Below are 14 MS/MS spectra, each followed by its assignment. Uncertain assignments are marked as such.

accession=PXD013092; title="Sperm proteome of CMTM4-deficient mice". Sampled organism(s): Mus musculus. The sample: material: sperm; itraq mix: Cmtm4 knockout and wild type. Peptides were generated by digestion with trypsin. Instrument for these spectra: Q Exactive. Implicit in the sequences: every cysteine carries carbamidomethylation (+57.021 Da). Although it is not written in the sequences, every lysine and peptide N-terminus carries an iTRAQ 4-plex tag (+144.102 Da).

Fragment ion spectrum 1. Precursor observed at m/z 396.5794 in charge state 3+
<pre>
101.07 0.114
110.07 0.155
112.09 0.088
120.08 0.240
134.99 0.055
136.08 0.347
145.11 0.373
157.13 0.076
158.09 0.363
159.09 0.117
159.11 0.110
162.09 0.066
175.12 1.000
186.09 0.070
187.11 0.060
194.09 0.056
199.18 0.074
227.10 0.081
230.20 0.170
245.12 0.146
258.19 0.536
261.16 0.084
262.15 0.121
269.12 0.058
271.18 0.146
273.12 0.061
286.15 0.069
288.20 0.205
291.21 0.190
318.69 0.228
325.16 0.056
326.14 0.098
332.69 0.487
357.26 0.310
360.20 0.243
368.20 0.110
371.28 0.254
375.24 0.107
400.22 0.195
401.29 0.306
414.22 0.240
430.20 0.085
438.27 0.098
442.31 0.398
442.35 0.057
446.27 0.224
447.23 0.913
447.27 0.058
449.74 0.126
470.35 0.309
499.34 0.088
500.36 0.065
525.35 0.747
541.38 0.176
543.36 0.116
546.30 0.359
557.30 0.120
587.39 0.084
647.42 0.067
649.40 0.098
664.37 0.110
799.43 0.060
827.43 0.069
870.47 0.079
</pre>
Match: LLATVVSGQR
Confidence in the match: high
Modified residues: only the fixed ones
Molecular formula: C49[13C]3H94N15[15N]O15
Precursor error: +0.7 ppm
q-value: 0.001
Neutral mass: 1186.716 Da
Ions assigned: 101.07 is imm. Q; 112.09 is imm. R-NH3; 145.11 is cleaved tag; 158.09 is y1-NH3; 159.11 is internal-VS-CO; 175.12 is y1; 186.09 is internal-GQ; 187.11 is internal-VS; 230.20 is a1; 258.19 is b1; 273.12 is internal-SGQ; 286.15 is y2-NH3; 360.20 is y3; 371.28 is b2; 400.22 is y8-H2O^2; 430.20 is y4-NH3; 442.31 is b3; 447.23 is y4; 525.35 is b4-H2O; 543.36 is b4; 546.30 is y5; 799.43 is y8-H2O

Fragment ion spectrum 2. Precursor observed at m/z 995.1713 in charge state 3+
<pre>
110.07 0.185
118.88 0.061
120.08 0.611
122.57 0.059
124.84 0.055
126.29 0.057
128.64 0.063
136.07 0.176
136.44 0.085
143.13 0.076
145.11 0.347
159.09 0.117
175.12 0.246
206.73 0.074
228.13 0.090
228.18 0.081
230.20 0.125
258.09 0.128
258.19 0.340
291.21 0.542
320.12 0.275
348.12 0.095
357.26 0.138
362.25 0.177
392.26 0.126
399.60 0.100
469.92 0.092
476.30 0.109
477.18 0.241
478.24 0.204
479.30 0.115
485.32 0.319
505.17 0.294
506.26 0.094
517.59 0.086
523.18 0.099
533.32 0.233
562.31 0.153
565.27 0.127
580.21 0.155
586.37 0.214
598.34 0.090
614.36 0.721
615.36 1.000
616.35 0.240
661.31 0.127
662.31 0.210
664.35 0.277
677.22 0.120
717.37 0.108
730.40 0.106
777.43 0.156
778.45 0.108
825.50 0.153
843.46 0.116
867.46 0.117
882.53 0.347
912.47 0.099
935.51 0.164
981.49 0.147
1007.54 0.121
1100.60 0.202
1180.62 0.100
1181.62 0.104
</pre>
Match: ILEDLDSLGVLVCYMHNHNHSTK
Confidence in the match: fairly high
Modified residues: only the fixed ones
Molecular formula: C124[13C]6H207N35[15N]2O39S2
Precursor error: -0.5 ppm
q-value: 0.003
Neutral mass: 2982.492 Da
Ions assigned: 110.07 is imm. H; 136.07 is imm. Y; 145.11 is cleaved tag; 230.20 is a1; 258.19 is b1; 291.21 is y1; 392.26 is y2; 479.30 is y3; 598.34 is y4-H2O; 616.35 is y4; 730.40 is y5; 843.46 is b6; 867.46 is y6; 912.47 is b7-H2O; 981.49 is y7; 1100.60 is b9

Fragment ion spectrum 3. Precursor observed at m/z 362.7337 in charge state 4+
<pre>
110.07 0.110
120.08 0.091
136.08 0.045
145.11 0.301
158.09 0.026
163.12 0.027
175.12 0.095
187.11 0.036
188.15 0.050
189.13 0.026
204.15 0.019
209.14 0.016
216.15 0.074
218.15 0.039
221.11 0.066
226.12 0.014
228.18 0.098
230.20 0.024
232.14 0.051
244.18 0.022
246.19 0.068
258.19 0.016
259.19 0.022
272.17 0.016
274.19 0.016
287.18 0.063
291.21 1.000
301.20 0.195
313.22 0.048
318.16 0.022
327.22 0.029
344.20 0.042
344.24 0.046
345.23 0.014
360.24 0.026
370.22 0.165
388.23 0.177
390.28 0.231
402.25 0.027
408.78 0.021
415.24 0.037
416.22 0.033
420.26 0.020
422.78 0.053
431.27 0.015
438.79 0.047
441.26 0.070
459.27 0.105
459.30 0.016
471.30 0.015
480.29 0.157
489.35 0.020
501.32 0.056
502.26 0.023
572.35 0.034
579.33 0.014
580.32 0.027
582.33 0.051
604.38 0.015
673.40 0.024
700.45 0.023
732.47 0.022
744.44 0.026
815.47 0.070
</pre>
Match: AATALKDVVK
Confidence in the match: high
Modified residues: only the fixed ones
Molecular formula: C57[13C]9H118N15[15N]3O17
Precursor error: -5.4 ppm
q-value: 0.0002
Neutral mass: 1446.906 Da
Ions assigned: 145.11 is cleaved tag; 188.15 is a1; 216.15 is b1; 259.19 is a2; 274.19 is y1-NH3; 287.18 is b2; 291.21 is y1; 360.24 is a3; 370.22 is b3-H2O; 388.23 is b3; 390.28 is y2; 422.78 is b6^2; 431.27 is a4; 438.79 is y5^2; 441.26 is b4-H2O; 459.27 is b4; 480.29 is b7^2; 489.35 is y3; 501.32 is internal-LKD; 572.35 is b5; 604.38 is y4

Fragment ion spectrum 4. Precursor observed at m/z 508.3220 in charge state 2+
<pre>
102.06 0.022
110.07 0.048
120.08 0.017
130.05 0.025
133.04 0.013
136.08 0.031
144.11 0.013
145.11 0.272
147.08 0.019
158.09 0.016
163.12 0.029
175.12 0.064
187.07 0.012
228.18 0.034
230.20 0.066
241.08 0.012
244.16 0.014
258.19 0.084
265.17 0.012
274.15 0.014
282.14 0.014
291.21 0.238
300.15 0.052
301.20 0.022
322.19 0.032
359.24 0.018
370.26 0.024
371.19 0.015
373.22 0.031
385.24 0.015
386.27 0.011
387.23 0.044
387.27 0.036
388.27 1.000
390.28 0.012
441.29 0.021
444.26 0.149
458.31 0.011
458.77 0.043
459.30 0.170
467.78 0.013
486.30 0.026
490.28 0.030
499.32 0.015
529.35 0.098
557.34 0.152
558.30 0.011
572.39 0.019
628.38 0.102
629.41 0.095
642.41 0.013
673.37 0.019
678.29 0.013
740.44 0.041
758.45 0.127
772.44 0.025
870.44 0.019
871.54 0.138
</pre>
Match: IEGLAPK
Confidence in the match: high
Modified residues: only the fixed ones
Molecular formula: C41[13C]6H82N10[15N]2O12
Precursor error: -2.2 ppm
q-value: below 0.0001
Neutral mass: 1014.629 Da
Ions assigned: 102.06 is imm. E; 145.11 is cleaved tag; 187.07 is internal-EG; 230.20 is a1; 258.19 is b1; 282.14 is internal-EGL-H2O; 291.21 is y1; 300.15 is internal-EGL; 359.24 is a2; 370.26 is y2-H2O; 371.19 is internal-EGLA; 387.23 is b2; 388.27 is y2; 441.29 is y3-H2O; 444.26 is b3; 459.30 is y3; 499.32 is p-H2O^2; 529.35 is a4; 557.34 is b4; 572.39 is y4; 628.38 is b5; 629.41 is y5; 740.44 is y6-H2O; 758.45 is y6

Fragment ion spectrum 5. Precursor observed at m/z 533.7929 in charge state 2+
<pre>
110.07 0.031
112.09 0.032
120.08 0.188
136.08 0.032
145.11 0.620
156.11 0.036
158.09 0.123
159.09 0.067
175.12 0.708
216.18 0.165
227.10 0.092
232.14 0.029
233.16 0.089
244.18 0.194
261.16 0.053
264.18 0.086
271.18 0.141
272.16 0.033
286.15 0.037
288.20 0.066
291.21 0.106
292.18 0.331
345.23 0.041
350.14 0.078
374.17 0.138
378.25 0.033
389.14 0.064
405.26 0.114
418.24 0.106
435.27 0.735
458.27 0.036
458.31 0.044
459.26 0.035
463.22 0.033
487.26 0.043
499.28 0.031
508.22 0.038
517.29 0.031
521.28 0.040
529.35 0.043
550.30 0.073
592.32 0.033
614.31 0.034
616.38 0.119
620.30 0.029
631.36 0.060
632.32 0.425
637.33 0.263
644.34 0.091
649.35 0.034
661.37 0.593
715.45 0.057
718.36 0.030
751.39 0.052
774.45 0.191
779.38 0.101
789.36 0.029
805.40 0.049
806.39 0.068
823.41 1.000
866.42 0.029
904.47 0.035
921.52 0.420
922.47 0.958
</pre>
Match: VWSDFLR
Confidence in the match: high
Modified residues: only the fixed ones
Molecular formula: C48[13C]3H75N12[15N]O12
Precursor error: -1.6 ppm
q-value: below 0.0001
Neutral mass: 1065.571 Da
Ions assigned: 112.09 is imm. R-NH3; 120.08 is imm. F; 145.11 is cleaved tag; 158.09 is y1-NH3; 159.09 is imm. W; 175.12 is y1; 216.18 is a1; 233.16 is internal-FL-CO; 244.18 is b1; 261.16 is internal-FL; 271.18 is y2-NH3; 288.20 is y2; 350.14 is internal-SDF; 389.14 is internal-WSD; 418.24 is y3-NH3; 435.27 is y3; 463.22 is internal-SDFL; 499.28 is b3-H2O; 517.29 is b3; 550.30 is y4; 614.31 is b4-H2O; 620.30 is y5-NH3; 632.32 is b4; 637.33 is y5; 751.39 is a5; 779.38 is b5; 805.40 is y6-H2O; 806.39 is y6-NH3; 823.41 is y6

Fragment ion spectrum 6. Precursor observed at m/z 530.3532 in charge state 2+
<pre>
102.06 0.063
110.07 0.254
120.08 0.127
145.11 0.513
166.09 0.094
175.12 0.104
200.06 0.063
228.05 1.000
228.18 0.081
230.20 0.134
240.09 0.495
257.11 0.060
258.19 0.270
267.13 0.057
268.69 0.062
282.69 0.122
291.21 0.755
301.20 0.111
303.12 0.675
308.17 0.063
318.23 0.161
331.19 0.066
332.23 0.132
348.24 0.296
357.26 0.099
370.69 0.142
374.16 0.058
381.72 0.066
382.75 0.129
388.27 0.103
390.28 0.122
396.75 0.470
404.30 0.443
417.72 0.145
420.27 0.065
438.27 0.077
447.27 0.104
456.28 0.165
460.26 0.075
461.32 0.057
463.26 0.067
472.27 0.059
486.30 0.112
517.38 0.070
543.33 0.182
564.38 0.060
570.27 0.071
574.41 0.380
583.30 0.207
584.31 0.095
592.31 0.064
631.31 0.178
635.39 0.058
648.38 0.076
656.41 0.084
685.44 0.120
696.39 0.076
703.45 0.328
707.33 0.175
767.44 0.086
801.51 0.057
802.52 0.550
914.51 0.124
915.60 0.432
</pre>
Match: IVEGILK
Confidence in the match: high
Modified residues: only the fixed ones
Molecular formula: C44[13C]6H90N10[15N]2O12
Precursor error: -2.3 ppm
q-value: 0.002
Neutral mass: 1058.692 Da
Ions assigned: 102.06 is imm. E; 145.11 is cleaved tag; 230.20 is a1; 258.19 is b1; 291.21 is y1; 357.26 is b2; 404.30 is y2; 486.30 is b3; 517.38 is y3; 543.33 is b4; 574.41 is y4; 656.41 is b5; 685.44 is y5-H2O; 703.45 is y5; 802.52 is y6

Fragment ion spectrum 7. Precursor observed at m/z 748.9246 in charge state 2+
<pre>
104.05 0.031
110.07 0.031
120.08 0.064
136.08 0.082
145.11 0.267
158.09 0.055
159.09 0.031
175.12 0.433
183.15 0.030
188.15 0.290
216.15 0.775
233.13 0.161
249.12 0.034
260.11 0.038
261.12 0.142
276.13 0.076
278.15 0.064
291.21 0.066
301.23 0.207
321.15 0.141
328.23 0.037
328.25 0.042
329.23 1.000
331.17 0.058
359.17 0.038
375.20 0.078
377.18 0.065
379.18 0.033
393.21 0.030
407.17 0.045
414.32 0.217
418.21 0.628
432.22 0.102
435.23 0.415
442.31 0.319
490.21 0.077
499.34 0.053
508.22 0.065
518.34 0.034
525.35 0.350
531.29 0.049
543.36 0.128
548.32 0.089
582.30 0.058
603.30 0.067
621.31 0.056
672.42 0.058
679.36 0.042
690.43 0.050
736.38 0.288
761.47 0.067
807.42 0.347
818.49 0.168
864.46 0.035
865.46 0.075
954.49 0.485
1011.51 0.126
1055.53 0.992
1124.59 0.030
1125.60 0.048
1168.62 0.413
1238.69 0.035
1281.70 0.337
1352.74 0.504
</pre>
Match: ALITFAGMIPYR
Confidence in the match: high
Modified residues: only the fixed ones
Molecular formula: C68[13C]3H113N16[15N]O16S
Precursor error: +0.2 ppm
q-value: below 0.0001
Neutral mass: 1495.835 Da
Ions assigned: 104.05 is imm. M; 120.08 is imm. F; 136.08 is imm. Y; 145.11 is cleaved tag; 158.09 is y1-NH3; 175.12 is y1; 188.15 is a1; 216.15 is b1; 233.13 is internal-PY-CO; 249.12 is internal-TF; 260.11 is internal-AGM; 261.12 is internal-PY; 276.13 is internal-FAG; 301.23 is a2; 321.15 is y2-NH3; 329.23 is b2; 377.18 is internal-TFAG; 407.17 is internal-FAGM; 414.32 is a3; 418.21 is y3-NH3; 435.23 is y3; 442.31 is b3; 525.35 is b4-H2O; 531.29 is y4-NH3; 543.36 is b4; 548.32 is y4; 672.42 is b5-H2O; 679.36 is y5; 690.43 is b5; 736.38 is y6; 761.47 is b6; 807.42 is y7; 818.49 is b7; 954.49 is y8; 1055.53 is y9; 1168.62 is y10; 1281.70 is y11

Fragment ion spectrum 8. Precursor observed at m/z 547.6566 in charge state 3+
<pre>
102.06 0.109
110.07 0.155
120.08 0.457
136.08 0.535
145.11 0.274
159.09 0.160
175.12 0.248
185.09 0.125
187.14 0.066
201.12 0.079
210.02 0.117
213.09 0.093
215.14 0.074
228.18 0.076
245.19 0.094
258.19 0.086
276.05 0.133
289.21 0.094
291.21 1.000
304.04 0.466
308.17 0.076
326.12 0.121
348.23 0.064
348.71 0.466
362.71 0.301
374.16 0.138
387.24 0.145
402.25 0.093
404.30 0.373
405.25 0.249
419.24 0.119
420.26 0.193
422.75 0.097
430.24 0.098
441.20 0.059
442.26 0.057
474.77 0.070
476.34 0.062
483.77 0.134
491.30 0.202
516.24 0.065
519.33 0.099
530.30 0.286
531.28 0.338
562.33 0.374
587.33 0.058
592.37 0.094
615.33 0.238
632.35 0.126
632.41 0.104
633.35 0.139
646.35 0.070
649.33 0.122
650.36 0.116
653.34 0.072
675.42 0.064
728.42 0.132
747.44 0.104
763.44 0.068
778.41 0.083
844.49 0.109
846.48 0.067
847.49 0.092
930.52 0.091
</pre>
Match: LSELHLEVREK
Confidence in the match: medium
Neutral mass: 1639.948 Da
Ions assigned: 102.06 is imm. E; 110.07 is imm. H; 145.11 is cleaved tag; 258.19 is b1; 291.21 is y1; 362.71 is b5^2; 402.25 is y2-H2O; 419.24 is b6^2; 420.26 is y2; 474.77 is b7-H2O^2; 483.77 is b7^2

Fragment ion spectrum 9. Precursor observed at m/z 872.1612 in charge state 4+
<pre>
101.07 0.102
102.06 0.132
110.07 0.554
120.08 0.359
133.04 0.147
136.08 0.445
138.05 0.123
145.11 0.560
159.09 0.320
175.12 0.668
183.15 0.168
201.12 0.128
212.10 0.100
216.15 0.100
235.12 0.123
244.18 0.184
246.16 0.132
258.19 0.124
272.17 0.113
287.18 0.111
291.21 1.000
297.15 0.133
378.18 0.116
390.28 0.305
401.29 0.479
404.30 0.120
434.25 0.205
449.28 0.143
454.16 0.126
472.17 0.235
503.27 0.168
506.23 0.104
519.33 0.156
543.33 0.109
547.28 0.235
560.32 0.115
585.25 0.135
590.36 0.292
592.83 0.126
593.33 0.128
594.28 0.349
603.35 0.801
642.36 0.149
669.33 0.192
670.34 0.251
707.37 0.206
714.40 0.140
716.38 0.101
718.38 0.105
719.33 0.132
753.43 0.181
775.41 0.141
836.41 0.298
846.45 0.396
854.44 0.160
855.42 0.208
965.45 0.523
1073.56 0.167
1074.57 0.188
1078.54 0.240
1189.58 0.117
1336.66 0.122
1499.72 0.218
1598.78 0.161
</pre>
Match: AAFCLEELMMTNPHNHLYCQQYAEVK
Confidence in the match: high
Modified residues: only the fixed ones
Molecular formula: C147[13C]6H233N39[15N]2O44S4
Precursor error: -3.5 ppm
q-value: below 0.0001
Neutral mass: 3484.616 Da
Ions assigned: 101.07 is imm. Q; 102.06 is imm. E; 110.07 is imm. H; 120.08 is imm. F; 133.04 is imm. C(cam); 136.08 is imm. Y; 145.11 is cleaved tag; 216.15 is b1; 287.18 is b2; 291.21 is y1; 390.28 is y2; 434.25 is b3; 519.33 is y3; 590.36 is y4; 594.28 is b4; 707.37 is b5; 753.43 is y5; 836.41 is b6; 965.45 is b7; 1078.54 is b8

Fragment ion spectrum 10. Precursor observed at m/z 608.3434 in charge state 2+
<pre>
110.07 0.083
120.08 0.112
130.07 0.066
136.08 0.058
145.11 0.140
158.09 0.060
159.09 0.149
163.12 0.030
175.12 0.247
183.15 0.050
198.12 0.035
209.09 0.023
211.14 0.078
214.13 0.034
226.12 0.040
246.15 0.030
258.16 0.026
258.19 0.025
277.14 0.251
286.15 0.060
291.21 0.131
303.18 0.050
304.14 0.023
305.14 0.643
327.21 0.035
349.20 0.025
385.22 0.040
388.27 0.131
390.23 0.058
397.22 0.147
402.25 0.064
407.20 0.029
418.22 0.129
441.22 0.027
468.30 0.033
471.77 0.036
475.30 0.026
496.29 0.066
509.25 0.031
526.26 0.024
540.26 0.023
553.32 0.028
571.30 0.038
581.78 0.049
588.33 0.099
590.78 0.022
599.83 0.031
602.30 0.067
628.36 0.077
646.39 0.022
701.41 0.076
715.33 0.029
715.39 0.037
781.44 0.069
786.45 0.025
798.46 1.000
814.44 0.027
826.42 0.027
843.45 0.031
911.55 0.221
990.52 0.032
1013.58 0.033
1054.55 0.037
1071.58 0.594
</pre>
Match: CIPLWVGAR
Confidence in the match: high
Modified residues: only the fixed ones
Molecular formula: C53[13C]3H90N15[15N]O12S
Precursor error: +0.5 ppm
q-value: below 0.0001
Neutral mass: 1214.672 Da
Ions assigned: 145.11 is cleaved tag; 158.09 is y1-NH3; 159.09 is imm. W; 175.12 is y1; 183.15 is internal-IP-CO; 211.14 is internal-IP; 246.15 is y2; 277.14 is a1; 286.15 is y3-NH3; 303.18 is y3; 305.14 is b1; 385.22 is y4-NH3; 390.23 is a2; 397.22 is internal-PLW; 402.25 is y4; 418.22 is b2; 496.29 is internal-PLWV; 553.32 is internal-PLWVG; 571.30 is y5-NH3; 588.33 is y5; 599.83 is p-NH3^2; 628.36 is b4; 701.41 is y6; 781.44 is y7-NH3; 786.45 is a5; 798.46 is y7; 814.44 is b5; 911.55 is y8

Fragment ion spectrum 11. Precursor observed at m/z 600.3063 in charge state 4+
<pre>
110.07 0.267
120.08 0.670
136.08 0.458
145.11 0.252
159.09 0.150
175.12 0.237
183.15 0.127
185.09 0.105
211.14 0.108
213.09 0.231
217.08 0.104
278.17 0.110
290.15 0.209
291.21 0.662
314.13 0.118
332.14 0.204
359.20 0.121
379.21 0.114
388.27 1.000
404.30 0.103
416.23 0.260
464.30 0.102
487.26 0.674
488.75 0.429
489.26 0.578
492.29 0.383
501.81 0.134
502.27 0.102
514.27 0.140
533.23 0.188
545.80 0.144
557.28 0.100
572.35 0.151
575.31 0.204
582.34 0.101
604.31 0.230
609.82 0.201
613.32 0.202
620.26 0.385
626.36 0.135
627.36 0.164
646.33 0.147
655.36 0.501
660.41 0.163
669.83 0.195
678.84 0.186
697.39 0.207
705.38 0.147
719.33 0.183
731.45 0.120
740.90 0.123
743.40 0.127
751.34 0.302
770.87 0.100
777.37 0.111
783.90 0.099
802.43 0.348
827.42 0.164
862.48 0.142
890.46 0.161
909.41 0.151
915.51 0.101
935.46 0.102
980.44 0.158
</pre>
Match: GVNWAAFHPTMPLIVSGADDR
Confidence in the match: high
Modified residues: only the fixed ones
Molecular formula: C105[13C]3H164N29[15N]O30S
Precursor error: -2.5 ppm
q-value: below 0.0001
Neutral mass: 2397.196 Da
Ions assigned: 110.07 is imm. H; 120.08 is imm. F; 145.11 is cleaved tag; 159.09 is imm. W; 175.12 is y1; 290.15 is y2; 514.27 is b8^2; 533.23 is y5; 604.31 is b10-H2O^2; 613.32 is b10^2; 620.26 is y6; 669.83 is b11-H2O^2; 678.84 is b11^2; 719.33 is y7; 743.40 is b6; 783.90 is b13^2; 890.46 is b7

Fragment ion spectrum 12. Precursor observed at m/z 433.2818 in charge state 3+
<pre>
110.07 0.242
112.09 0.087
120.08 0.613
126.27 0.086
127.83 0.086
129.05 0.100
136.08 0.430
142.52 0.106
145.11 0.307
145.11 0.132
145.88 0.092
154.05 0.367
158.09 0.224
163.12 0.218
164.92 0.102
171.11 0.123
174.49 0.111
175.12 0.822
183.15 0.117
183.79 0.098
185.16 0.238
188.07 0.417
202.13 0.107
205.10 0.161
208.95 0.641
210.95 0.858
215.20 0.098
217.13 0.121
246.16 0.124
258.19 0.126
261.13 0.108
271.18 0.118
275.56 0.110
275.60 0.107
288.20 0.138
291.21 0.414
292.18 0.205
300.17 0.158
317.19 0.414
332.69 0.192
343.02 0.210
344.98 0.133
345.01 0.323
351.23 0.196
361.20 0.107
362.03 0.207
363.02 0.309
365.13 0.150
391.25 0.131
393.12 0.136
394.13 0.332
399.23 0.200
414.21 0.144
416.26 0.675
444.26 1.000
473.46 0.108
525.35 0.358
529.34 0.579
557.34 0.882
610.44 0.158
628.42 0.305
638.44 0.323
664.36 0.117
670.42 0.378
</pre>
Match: IGEILVLVAAR
Confidence in the match: high
Modified residues: only the fixed ones
Molecular formula: C57[13C]3H108N15[15N]O15
Precursor error: -1.2 ppm
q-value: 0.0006
Neutral mass: 1296.824 Da
Ions assigned: 112.09 is imm. R-NH3; 145.11 is cleaved tag; 158.09 is y1-NH3; 175.12 is y1; 246.16 is y2; 258.19 is b1; 300.17 is y3-NH3; 317.19 is y3; 416.26 is y4; 444.26 is b3; 529.34 is y5; 557.34 is b4; 628.42 is y6; 670.42 is b5

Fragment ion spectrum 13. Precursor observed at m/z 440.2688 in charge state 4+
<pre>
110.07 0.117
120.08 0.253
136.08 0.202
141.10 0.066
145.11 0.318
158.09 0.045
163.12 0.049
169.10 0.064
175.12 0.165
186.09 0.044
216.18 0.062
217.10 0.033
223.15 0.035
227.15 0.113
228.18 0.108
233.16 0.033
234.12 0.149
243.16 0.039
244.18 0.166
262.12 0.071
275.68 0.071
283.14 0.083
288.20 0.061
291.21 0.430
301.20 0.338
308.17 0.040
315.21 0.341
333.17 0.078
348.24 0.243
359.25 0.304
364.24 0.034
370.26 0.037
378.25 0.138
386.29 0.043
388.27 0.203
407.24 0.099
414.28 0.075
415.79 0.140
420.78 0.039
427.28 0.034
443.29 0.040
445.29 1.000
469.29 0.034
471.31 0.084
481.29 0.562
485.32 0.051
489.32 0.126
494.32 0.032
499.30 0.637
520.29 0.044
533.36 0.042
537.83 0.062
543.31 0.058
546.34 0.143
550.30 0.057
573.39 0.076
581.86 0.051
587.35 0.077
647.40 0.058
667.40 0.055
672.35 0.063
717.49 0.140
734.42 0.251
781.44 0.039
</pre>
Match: VAPSPANFIKPGK
Confidence in the match: high
Modified residues: only the fixed ones
Molecular formula: C74[13C]9H136N19[15N]3O19
Precursor error: -5.9 ppm
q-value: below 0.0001
Neutral mass: 1757.046 Da
Ions assigned: 120.08 is imm. F; 141.10 is internal-AP-CO; 145.11 is cleaved tag; 158.09 is internal-AN-CO; 169.10 is internal-AP; 186.09 is internal-AN; 216.18 is a1; 223.15 is y3^2; 234.12 is internal-NF-CO; 244.18 is b1; 262.12 is internal-NF; 283.14 is internal-PAN; 291.21 is y1; 315.21 is b2; 348.24 is y2; 359.25 is y4^2; 370.26 is internal-KP; 386.29 is internal-IK; 415.79 is y5^2; 427.28 is y3-H2O; 445.29 is y3; 471.31 is a4; 481.29 is b4-H2O; 489.32 is y6^2; 499.30 is b4; 533.36 is internal-FIK; 537.83 is y7-NH3^2; 546.34 is y7^2; 581.86 is y8^2; 647.40 is internal-NFIK; 717.49 is y4; 781.44 is b7

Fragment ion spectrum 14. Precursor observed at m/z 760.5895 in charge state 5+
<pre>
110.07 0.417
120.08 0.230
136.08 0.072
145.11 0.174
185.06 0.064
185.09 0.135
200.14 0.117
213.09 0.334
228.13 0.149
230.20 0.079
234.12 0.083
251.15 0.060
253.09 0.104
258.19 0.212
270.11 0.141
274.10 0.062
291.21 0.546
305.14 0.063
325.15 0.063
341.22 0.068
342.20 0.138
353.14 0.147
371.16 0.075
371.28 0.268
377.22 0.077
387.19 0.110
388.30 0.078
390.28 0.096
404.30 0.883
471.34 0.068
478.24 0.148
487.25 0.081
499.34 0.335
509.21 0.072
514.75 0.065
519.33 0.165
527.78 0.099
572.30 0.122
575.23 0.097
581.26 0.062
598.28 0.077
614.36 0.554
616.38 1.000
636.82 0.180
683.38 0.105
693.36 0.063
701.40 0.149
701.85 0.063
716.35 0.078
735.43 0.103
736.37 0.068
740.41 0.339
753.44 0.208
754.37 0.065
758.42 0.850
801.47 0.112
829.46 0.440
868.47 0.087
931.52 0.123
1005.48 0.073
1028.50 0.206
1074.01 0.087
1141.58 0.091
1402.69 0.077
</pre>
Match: LLQDSGAPDGTLNIIHGQHDAVNFICDHPDIK
Confidence in the match: high
Modified residues: only the fixed ones
Molecular formula: C160[13C]6H260N46[15N]2O52S
Precursor error: +1.9 ppm
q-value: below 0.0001
Neutral mass: 3797.911 Da
Ions assigned: 110.07 is imm. H; 120.08 is imm. F; 145.11 is cleaved tag; 185.09 is internal-PD-CO; 200.14 is internal-LN-CO; 213.09 is internal-PD; 228.13 is internal-LN; 230.20 is a1; 251.15 is internal-IH; 253.09 is internal-HD; 258.19 is b1; 270.11 is internal-PDG; 274.10 is internal-DGT; 291.21 is y1; 341.22 is internal-LNI; 371.16 is internal-PDGT; 371.28 is b2; 377.22 is y5^2; 387.19 is internal-DGTL; 404.30 is y2; 471.34 is a3; 499.34 is b3; 514.75 is y7^2; 519.33 is y3; 598.28 is internal-PDGTLN; 614.36 is b4; 616.38 is y4; 683.38 is b5-H2O; 701.40 is b5; 701.85 is y10^2; 716.35 is y17^3; 735.43 is y5-H2O; 740.41 is b6-H2O; 753.44 is y5; 758.42 is b6; 829.46 is b7; 868.47 is y6; 1005.48 is y16^2; 1028.50 is y7; 1074.01 is y17^2; 1141.58 is y8; 1402.69 is y10